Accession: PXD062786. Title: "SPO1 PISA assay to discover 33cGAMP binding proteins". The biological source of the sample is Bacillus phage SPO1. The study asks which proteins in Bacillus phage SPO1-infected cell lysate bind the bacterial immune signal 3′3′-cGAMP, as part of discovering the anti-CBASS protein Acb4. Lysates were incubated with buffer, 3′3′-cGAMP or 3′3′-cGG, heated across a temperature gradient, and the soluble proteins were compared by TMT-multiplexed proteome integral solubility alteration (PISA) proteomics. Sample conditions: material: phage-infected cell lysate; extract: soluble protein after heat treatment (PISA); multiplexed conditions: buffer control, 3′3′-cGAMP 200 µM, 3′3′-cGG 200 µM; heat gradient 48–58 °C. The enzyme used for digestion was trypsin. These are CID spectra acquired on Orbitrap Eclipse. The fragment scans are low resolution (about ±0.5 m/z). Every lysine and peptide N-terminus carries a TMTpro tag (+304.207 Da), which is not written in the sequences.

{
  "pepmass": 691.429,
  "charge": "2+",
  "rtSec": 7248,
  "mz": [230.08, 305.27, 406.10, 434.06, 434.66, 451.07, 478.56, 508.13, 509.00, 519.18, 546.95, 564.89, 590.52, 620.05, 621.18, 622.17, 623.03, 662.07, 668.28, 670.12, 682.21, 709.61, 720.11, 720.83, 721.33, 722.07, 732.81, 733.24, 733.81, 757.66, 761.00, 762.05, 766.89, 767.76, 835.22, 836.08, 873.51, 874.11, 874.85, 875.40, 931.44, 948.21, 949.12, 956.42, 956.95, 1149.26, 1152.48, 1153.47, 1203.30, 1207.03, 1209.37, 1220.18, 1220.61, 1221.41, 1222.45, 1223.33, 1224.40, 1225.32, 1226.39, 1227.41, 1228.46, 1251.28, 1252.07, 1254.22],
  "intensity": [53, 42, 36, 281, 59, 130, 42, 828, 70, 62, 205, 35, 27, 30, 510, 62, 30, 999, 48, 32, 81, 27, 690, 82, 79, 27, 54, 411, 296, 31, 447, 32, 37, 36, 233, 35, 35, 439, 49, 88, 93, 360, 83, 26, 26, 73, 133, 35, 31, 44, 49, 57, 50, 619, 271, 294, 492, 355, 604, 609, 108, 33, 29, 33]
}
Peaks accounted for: [(451.07, "y1 +K"), (508.13, "y2 +G"), (621.18, "y3 +L"), (720.11, "y4 +V"), (835.22, "y5 +D"), (948.21, "y6 +L"), (434.06, "b1 +E"), (546.95, "b2 +L"), (662.07, "b3 +D"), (761.00, "b4 +V"), (874.11, "b5 +L"), (406.10, "a1"), (519.18, "a2"), (931.44, "b6 or y6-NH3"), (682.21, "parent-H2O++"), (509.00, "y2 13C"), (622.17, "y3 13C"), (762.05, "b4 13C"), (836.08, "y5 13C"), (949.12, "y6 13C")]
Possible sequences:
#1 ELDVLGK [secure]
Mods: only the fixed ones | Formula: C50[13C]14H110N10[15N]4O18 | Theoretical neutral mass: 1380.8474 Da | Bond coverage: 6 of 6 | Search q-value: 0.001